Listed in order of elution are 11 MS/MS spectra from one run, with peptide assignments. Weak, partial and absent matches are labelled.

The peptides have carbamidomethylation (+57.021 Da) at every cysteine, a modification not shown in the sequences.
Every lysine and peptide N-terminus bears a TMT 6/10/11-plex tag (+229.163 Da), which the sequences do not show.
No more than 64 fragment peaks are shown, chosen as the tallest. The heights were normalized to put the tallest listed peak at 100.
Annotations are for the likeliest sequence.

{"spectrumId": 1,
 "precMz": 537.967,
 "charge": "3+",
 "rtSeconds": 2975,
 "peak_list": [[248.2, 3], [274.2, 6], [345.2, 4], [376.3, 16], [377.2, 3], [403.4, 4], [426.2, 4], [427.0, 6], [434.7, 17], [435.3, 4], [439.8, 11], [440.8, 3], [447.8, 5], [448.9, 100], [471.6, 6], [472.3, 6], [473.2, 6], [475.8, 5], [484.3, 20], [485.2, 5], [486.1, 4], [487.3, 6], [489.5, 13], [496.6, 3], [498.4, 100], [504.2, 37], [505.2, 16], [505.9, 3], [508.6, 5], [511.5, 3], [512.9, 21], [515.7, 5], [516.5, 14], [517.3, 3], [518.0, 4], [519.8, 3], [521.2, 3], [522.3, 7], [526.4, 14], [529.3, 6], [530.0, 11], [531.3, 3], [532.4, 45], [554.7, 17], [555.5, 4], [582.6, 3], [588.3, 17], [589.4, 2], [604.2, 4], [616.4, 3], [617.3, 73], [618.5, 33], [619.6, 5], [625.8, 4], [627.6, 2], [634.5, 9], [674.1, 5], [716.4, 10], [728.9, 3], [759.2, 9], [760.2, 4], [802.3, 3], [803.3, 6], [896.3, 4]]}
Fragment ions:
- 345.2: b(1)
- 376.3: y(1)
- 377.2: y(1) 13C
- 439.8: b(6)-H2O 2+
- 448.9: b(6) 2+
- 484.3: y(6) 2+
- 498.4: b(7) 2+
- 504.2: y(2)
- 505.2: y(2) 13C
- 512.9: y(7) 2+
- 554.7: b(8) 2+
- 588.3: b(3)
- 589.4: b(3) 13C
- 617.3: y(3)
- 618.5: y(3) 13C
- 634.5: y(9) 2+
- 716.4: y(4)
- 759.2: b(5)
- 760.2: b(5) 13C
- 896.3: b(6)
Suggested sequence: DQN[+0.9840]GNHVIQK
Assignment confidence: confident, 98%
Monoisotopic mass: 1610.8782 Da | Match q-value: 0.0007 | Species: Paratrimastix pyriformis | Residues the ladder does not order: Q2-N3

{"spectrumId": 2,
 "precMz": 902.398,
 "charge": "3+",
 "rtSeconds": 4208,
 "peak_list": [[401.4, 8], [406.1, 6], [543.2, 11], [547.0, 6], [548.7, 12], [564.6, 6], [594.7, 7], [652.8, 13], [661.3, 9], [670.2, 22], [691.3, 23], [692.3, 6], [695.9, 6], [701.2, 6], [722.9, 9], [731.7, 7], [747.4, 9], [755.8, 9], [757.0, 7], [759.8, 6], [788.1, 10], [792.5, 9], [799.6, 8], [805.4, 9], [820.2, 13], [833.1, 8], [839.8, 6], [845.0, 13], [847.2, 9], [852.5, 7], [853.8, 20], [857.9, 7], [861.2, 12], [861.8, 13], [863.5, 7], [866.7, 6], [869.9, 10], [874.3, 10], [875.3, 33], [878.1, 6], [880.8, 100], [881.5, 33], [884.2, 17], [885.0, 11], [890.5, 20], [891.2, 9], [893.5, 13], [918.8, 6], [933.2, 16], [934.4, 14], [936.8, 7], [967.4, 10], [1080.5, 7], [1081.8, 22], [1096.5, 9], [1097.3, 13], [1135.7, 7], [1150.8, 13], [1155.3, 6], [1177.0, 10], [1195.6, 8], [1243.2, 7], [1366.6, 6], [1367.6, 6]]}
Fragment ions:
- 406.1: y(3)
- 543.2: y(4)
- 548.7: y(8) 2+
- 670.2: y(10) 2+
- 691.3: b(4)
- 692.3: b(4) 13C
- 731.7: b(11)-H2O 2+
- 755.8: y(12) 2+
- 805.4: b(12) 2+
- 820.2: b(5)
- 933.2: y(7)
- 936.8: b(14) 2+
- 967.4: b(6)
- 1080.5: b(7)
- 1081.8: b(16) 2+
- 1366.6: b(10)
- 1367.6: b(10) 13C
Suggested sequence: YQAVEM[+15.9949]LNGDNQYTCEHCAR isolated at M+1
Assignment confidence: leaning, 70%
Not ruled out: YQAVEM[+15.9949]LN[+0.9840]GDNQYTCEHCAR (doubtful, 30%)
Species: Paratrimastix pyriformis

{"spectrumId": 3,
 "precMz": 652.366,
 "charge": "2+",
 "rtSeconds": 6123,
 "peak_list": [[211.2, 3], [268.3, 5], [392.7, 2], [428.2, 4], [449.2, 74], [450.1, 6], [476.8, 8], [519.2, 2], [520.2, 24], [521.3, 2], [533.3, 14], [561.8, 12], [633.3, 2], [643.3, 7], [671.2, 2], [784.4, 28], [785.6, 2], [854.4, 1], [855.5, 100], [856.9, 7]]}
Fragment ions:
- 449.2: y(4)
- 450.1: y(4) 13C
- 520.2: y(5)
- 521.3: y(5) 13C
- 633.3: y(6)
- 671.2: b(4)
- 784.4: b(5)
- 855.5: b(6)
Suggested sequence: QNQALAPIGY
Assignment confidence: fairly confident, 90%
Monoisotopic mass: 1302.7135 Da | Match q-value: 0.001 | Species: Paratrimastix pyriformis | Peptide ends: one end was not made by the enzyme | Residues the ladder does not order: Q1-A4, P7-Y10

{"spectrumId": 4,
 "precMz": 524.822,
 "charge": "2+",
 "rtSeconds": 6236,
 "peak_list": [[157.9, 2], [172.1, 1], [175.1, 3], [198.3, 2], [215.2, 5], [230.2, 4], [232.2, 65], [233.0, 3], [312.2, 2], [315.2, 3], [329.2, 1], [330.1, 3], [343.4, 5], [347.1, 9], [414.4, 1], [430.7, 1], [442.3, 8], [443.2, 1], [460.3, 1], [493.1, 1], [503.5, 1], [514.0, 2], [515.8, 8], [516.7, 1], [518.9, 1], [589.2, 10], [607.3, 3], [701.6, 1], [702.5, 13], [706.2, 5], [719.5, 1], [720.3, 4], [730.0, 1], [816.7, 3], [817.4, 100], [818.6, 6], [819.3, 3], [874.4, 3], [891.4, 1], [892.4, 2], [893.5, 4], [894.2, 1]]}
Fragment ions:
- 157.9: y(1)-NH3
- 175.1: y(1)
- 215.2: y(2)-NH3
- 232.2: y(2)
- 315.2: a(1)
- 330.1: y(3)-NH3
- 343.4: b(1)
- 347.1: y(3)
- 442.3: b(2)
- 515.8: parent-H2O 2+
- 589.2: b(3)
- 607.3: y(5)
- 702.5: b(4)
- 706.2: y(6)
- 817.4: b(5)
- 818.6: b(5) 13C
- 874.4: b(6)
Suggested sequence: LVFIN[+0.9840]GR
Assignment confidence: confident, 99%
Monoisotopic mass: 1047.6280 Da | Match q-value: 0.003 | Species: Paratrimastix pyriformis | Residues the ladder does not order: none

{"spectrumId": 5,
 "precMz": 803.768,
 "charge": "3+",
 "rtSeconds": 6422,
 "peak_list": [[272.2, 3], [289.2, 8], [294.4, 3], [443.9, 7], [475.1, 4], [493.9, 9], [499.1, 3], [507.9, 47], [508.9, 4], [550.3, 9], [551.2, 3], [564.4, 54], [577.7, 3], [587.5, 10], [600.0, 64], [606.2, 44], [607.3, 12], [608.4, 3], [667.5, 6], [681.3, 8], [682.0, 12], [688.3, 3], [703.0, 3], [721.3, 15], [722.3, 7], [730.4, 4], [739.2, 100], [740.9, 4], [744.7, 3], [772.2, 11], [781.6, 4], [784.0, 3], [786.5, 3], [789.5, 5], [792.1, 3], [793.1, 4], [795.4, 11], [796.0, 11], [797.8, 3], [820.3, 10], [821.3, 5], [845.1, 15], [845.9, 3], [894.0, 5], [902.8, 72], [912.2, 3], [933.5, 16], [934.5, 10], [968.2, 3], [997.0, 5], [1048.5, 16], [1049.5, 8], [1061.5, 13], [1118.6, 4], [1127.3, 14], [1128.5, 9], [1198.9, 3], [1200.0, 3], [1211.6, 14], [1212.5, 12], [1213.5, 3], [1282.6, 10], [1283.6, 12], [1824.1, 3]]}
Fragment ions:
- 272.2: y(2)-NH3
- 289.2: y(2)
- 294.4: b(1) 2+
- 443.9: b(4) 2+
- 475.1: y(4)
- 507.9: b(5) 2+
- 564.4: b(6) 2+
- 587.5: b(1)
- 600.0: b(7) 2+
- 606.2: y(5)
- 607.3: y(5) 13C
- 667.5: b(2)-NH3
- 681.3: b(8) 2+
- 721.3: y(6)
- 722.3: y(6) 13C
- 739.2: b(9) 2+
- 786.5: b(10)-H2O 2+
- 795.4: b(10) 2+
- 797.8: parent-H2O 3+
- 820.3: y(7)
- 821.3: y(7) 13C
- 845.1: b(11) 2+
- 902.8: b(12) 2+
- 912.2: y(16) 2+
- 933.5: y(8)
- 934.5: y(8) 13C
- 968.2: b(13) 2+
- 997.0: b(14) 2+
- 1048.5: y(9)
- 1049.5: y(9) 13C
- 1061.5: b(15) 2+
- 1118.6: b(16) 2+
- 1198.9: b(7)
- 1211.6: y(10)
- 1212.5: y(10) 13C
- 1282.6: y(11)
Suggested sequence: KPTTQIAYDLVDMGENR
Assignment confidence: confident, 99%
Monoisotopic mass: 2408.2775 Da | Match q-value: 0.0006 | Species: Paratrimastix pyriformis | Peptide ends: one end was not made by the enzyme | Residues the ladder does not order: P2-T4

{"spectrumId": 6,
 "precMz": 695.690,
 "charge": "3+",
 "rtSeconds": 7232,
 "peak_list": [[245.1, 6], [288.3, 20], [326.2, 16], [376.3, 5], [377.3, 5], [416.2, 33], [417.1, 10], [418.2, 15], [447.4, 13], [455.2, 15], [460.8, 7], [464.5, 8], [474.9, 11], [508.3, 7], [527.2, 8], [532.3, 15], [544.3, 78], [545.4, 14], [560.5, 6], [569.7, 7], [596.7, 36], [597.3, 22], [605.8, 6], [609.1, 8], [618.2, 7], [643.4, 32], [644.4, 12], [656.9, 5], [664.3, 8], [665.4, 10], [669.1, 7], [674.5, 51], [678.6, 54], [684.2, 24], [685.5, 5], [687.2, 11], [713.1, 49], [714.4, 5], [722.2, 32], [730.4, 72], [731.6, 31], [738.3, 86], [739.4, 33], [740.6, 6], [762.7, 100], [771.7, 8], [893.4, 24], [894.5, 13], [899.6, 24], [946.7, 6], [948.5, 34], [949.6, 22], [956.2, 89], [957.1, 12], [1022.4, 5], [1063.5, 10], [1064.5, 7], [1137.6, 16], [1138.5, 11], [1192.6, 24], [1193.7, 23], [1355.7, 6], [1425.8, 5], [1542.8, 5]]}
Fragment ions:
- 288.3: y(2)
- 377.3: b(1)
- 416.2: y(3)
- 417.1: y(3) 13C
- 418.2: b(5) 2+
- 447.4: y(7) 2+
- 474.9: b(6) 2+
- 508.3: b(2)
- 527.2: y(4)-NH3
- 532.3: b(7) 2+
- 544.3: y(4)
- 545.4: y(4) 13C
- 560.5: y(9)-H2O 2+
- 596.7: b(8) 2+
- 643.4: y(5)
- 644.4: y(5) 13C
- 665.4: y(11)-H2O 2+
- 674.5: y(11) 2+
- 678.6: b(9) 2+
- 713.1: b(10)-H2O 2+
- 722.2: b(10) 2+
- 730.4: y(6)
- 731.6: y(6) 13C
- 738.3: b(4)
- 739.4: b(4) 13C
- 893.4: y(7)
- 894.5: y(7) 13C
- 899.6: b(13) 2+
- 948.5: b(6)
- 949.6: b(6) 13C
- 956.2: b(14) 2+
- 1022.4: y(8)
- 1063.5: b(7)
- 1064.5: b(7) 13C
- 1137.6: y(9)
- 1138.5: y(9) 13C
- 1192.6: b(8)
- 1193.7: b(8) 13C
- 1355.7: b(9)
Suggested sequence: FMTEPIDEYSVQQLR
Assignment confidence: confident, 99%
Monoisotopic mass: 2084.0451 Da | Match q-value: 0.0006 | Peptide ends: one end was not made by the enzyme | Residues the ladder does not order: T3-E4

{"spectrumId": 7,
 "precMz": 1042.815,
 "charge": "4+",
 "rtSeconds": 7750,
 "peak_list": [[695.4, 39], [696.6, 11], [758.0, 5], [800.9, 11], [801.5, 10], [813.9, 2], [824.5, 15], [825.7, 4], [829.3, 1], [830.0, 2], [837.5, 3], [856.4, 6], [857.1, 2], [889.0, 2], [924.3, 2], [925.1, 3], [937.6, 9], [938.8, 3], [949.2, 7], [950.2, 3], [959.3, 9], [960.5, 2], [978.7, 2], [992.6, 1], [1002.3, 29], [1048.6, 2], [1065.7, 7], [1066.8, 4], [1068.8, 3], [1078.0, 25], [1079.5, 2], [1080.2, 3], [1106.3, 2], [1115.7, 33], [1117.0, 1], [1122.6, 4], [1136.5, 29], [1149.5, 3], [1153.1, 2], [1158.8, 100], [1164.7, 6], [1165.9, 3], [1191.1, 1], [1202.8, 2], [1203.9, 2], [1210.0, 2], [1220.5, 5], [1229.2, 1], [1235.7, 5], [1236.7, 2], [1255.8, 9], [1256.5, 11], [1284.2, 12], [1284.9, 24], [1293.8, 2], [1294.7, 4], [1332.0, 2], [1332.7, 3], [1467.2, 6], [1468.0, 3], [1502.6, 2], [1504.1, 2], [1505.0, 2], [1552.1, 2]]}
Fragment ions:
- 695.4: y(7)
- 696.6: y(7) 13C
- 800.9: y(15) 2+
- 824.5: y(8)
- 937.6: y(9)
- 938.8: y(9) 13C
- 949.2: y(19) 2+
- 959.3: b(7) or b(26) 3+
- 1002.3: b(27) 3+
- 1065.7: y(10)
- 1066.8: y(10) 13C
- 1078.0: b(29) 3+
- 1115.7: b(30) 3+
- 1122.6: b(8)
- 1136.5: b(19) 2+
- 1164.7: y(11)
- 1235.7: b(9)
- 1236.7: b(9) 13C
- 1255.8: b(22) 2+
- 1284.2: b(23) 2+
- 1293.8: y(12)
Suggested sequence: AMINNEGYIPAAVHHPNVLPAAGPPLEVQLEPGGPVLR isolated at M+1
Assignment confidence: leaning, 80%
Not ruled out: anything else (doubtful, 20%)

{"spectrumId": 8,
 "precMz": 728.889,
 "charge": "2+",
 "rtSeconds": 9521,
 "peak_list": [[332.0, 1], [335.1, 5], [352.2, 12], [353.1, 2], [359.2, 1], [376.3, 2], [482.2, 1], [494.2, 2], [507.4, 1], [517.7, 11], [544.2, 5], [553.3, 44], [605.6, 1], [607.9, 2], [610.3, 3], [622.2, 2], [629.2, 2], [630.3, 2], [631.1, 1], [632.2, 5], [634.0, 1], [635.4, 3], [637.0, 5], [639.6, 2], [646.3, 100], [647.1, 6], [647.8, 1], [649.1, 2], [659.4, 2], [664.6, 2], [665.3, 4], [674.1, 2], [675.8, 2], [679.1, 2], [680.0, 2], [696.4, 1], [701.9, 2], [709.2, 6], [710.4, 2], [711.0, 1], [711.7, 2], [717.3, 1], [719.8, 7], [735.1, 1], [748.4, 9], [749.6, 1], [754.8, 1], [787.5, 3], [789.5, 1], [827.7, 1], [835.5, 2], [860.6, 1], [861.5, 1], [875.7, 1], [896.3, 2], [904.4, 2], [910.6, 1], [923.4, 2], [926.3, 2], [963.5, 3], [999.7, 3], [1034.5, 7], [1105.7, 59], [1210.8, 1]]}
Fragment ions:
- 335.1: y(2)-NH3
- 352.2: y(2)
- 353.1: y(2) 13C
- 635.4: b(3)
- 709.2: y(6)
- 710.4: y(6) 13C
- 748.4: b(4)
- 749.6: b(4) 13C
- 963.5: b(6)
- 1034.5: b(7)
- 1105.7: b(8)
Suggested sequence: ELYISQAAWF
Assignment confidence: confident, 99%
Monoisotopic mass: 1455.7601 Da | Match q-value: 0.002 | Species: Paratrimastix pyriformis | Peptide ends: one end was not made by the enzyme | Residues the ladder does not order: E1-Y3, S5-Q6, W9-F10

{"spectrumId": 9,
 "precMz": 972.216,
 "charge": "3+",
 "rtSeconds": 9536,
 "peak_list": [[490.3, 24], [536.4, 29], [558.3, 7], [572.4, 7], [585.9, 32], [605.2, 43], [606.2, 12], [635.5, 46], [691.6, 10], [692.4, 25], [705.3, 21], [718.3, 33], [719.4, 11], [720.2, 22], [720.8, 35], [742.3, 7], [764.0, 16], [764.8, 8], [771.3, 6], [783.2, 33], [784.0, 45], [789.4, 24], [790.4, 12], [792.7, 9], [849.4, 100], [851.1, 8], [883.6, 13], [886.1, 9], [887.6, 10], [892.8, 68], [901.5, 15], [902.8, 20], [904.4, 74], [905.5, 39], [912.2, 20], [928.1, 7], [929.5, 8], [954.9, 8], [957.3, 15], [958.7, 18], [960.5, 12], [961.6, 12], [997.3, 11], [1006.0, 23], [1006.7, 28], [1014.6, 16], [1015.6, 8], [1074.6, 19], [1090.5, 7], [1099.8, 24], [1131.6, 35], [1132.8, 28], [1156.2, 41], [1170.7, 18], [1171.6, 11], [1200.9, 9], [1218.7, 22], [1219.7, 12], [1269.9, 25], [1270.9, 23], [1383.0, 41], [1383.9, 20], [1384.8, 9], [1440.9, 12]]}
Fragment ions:
- 490.3: y(2)
- 585.9: b(10) 2+
- 605.2: y(3)
- 606.2: y(3) 13C
- 635.5: b(11) 2+
- 705.3: b(5)
- 718.3: y(4)
- 719.4: y(4) 13C
- 720.8: b(13) 2+
- 764.0: b(14) 2+
- 771.3: y(5)-H2O
- 789.4: y(5)
- 790.4: y(5) 13C
- 792.7: b(15) 2+
- 849.4: b(16) 2+
- 883.6: b(17)-H2O 2+ or b(7)-H2O
- 892.8: b(17) 2+
- 901.5: b(7)
- 904.4: y(6)
- 905.5: y(6) 13C
- 912.2: b(18)-H2O 2+
- 961.6: b(19)-H2O 2+
- 1006.0: b(20) 2+
- 1014.6: b(8)
- 1015.6: b(8) 13C
- 1074.6: y(8)
- 1131.6: y(9)
- 1132.8: y(9) 13C
- 1170.7: b(10)
- 1171.6: b(10) 13C
- 1218.7: y(10)
- 1219.7: y(10) 13C
- 1383.0: b(12)
- 1383.9: b(12) 13C
Suggested sequence: YSGPAPVLGVVLGSGLSGVAN[+0.9840]AIDNK
Assignment confidence: fairly confident, 95%
Monoisotopic mass: 2913.6217 Da | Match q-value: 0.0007 | Species: Paratrimastix pyriformis | Residues the ladder does not order: Y1-A5, P6-V7, G9-V10, V19-A20, N25-K26

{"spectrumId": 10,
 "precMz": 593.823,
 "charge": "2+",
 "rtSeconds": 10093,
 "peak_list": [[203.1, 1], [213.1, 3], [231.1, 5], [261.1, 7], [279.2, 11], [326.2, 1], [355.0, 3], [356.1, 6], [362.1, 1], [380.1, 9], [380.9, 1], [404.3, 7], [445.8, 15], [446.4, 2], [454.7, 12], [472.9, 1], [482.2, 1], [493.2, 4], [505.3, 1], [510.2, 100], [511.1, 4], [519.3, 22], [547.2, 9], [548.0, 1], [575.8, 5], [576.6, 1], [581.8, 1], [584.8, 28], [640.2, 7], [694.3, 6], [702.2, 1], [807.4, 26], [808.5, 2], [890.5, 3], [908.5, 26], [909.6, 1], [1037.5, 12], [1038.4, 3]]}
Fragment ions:
- 261.1: y(2)-H2O
- 279.2: y(2)
- 380.1: y(3)
- 493.2: y(4)
- 519.3: a(3)
- 547.2: b(3)
- 548.0: b(3) 13C
- 584.8: parent-H2O 2+
- 640.2: y(5)
- 694.3: b(4)
- 807.4: b(5)
- 808.5: b(5) 13C
- 890.5: b(6)-H2O
- 908.5: b(6)
- 909.6: b(6) 13C
- 1037.5: b(7)
- 1038.4: b(7) 13C
Suggested sequence: GFIFLTEM
Assignment confidence: confident, 99%
Monoisotopic mass: 1185.6307 Da | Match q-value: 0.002 | Species: Paratrimastix pyriformis | Peptide ends: one end was not made by the enzyme | Residues the ladder does not order: G1-I3

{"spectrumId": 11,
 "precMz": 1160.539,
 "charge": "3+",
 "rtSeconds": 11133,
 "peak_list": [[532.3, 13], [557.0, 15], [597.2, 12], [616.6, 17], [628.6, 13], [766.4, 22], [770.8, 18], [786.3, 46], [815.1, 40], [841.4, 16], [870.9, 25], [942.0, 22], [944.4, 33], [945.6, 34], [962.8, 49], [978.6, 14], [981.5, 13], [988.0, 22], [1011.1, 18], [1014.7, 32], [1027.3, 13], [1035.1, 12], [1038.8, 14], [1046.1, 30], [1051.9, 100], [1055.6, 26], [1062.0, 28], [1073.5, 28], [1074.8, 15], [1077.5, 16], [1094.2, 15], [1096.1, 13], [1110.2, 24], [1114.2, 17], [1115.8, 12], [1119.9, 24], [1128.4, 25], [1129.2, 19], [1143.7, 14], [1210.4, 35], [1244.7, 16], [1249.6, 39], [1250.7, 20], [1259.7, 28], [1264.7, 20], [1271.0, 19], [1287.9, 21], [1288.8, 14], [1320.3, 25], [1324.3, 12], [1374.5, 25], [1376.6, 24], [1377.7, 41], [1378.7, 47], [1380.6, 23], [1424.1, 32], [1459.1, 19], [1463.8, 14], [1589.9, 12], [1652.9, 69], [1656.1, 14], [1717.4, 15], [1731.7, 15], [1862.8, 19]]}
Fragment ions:
- 766.4: y(13) 2+
- 786.3: b(4)
- 945.6: y(16) 2+
- 962.8: y(8)
- 1051.9: y(18) 2+
- 1115.8: y(19) 2+
- 1249.6: b(8)
- 1250.7: b(8) 13C
- 1264.7: y(22)-H2O 2+
- 1287.9: y(11)
- 1288.8: y(11) 13C
- 1377.7: b(9)
- 1589.9: b(11)
- 1652.9: b(26) 2+
Suggested sequence: MFFMFQGMQPDDDEENPDLFTVLNNVR isolated at M+1
Assignment confidence: fairly confident, 90%
Monoisotopic mass: 3477.5882 Da | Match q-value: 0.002 | Species: Paratrimastix pyriformis | Residues the ladder does not order: M1-M4, F5-M8, P10-D11, D12-E14, E15-N16, P17-L19, F20-V26

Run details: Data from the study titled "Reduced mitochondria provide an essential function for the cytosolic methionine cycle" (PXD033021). Sample species: Paratrimastix pyriformis. Sample conditions: material: cells; tmt channels: differential centrifugation subcellular fractions (LOPIT). The protease here was trypsin. Mass spectrometer Orbitrap Fusion, fragmentation CID. Low-resolution MS/MS; allow 0.5 m/z on fragment masses.